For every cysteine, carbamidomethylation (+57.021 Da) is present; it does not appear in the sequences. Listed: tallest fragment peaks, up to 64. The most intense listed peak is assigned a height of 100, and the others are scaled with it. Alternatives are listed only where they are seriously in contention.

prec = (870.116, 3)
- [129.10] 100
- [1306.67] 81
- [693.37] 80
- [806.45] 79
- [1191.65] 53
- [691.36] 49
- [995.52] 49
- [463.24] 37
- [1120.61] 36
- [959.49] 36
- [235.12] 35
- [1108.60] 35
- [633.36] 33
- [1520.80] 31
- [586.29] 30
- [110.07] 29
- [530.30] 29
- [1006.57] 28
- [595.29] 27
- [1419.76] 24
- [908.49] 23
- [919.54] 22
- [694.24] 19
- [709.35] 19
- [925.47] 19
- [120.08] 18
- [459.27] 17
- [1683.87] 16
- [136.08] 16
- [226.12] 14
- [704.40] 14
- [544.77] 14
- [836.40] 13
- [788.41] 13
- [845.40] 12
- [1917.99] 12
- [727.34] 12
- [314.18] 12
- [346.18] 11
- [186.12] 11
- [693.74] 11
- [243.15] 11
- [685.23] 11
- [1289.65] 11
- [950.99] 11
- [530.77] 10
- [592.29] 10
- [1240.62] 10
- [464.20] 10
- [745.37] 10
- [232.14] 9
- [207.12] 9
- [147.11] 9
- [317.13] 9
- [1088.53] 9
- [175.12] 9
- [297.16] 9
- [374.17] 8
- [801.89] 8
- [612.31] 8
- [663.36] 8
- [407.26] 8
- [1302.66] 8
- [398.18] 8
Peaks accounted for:
m/z 110.07: imm H
m/z 120.08: imm F
m/z 136.08: imm Y
m/z 175.12: y1+
m/z 207.12: PH-CO internal
m/z 226.12: b2-NH3+
m/z 232.14: y2+
m/z 235.12: PH internal
m/z 243.15: b2+
m/z 297.16: b3-NH3+
m/z 314.18: b3+
m/z 317.13: NAM internal
m/z 346.18: y3+
m/z 398.18: PHY internal
m/z 459.27: y4+
m/z 463.24: b8++
m/z 464.20: NAMF internal
m/z 530.30: y5+
m/z 544.77: b9++
m/z 586.29: b10-H2O++
m/z 592.29: b5+
m/z 595.29: b10++
m/z 612.31: PHYTL internal
m/z 663.36: a6+
m/z 691.36: b6+
m/z 693.37: y6+
m/z 709.35: b12++
m/z 727.34: PHYTLN(+0.98) internal
m/z 788.41: b7+
m/z 801.89: b14++
m/z 806.45: y7+
m/z 836.40: b15-H2O++
m/z 845.40: b15++
m/z 919.54: y8+
m/z 925.47: b8+
m/z 950.99: y17-NH3++
m/z 959.49: y17++
m/z 1006.57: y9+
m/z 1088.53: b9+
m/z 1120.61: y10+
m/z 1191.65: y11+
m/z 1240.62: y22++
m/z 1289.65: y12-NH3+
m/z 1302.66: b11+
m/z 1306.67: y12+
m/z 1419.76: y13+
m/z 1520.80: y14+
m/z 1683.87: y15+
m/z 1917.99: y17+
Candidates:
1. KNAMFVPHYTLN(+0.98)ANSIIYALNGR - 99%
Modifications: deamidation on N12
Elemental formula: C118H182N32O33S
Share of listed intensity explained: 76%
Bonds covered: 21 of 22
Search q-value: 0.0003
Species: Glycine max

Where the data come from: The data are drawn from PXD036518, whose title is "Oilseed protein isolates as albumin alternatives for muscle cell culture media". Sample details: organism: Glycine max; material: soybean protein isolate; extract: alkaline extraction, acid precipitation, soluble at pH 7.2, ultrafiltration 3 kDa. Protease for the digest: trypsin. MS instrument: Orbitrap Exploris 480 | fragmentation: HCD.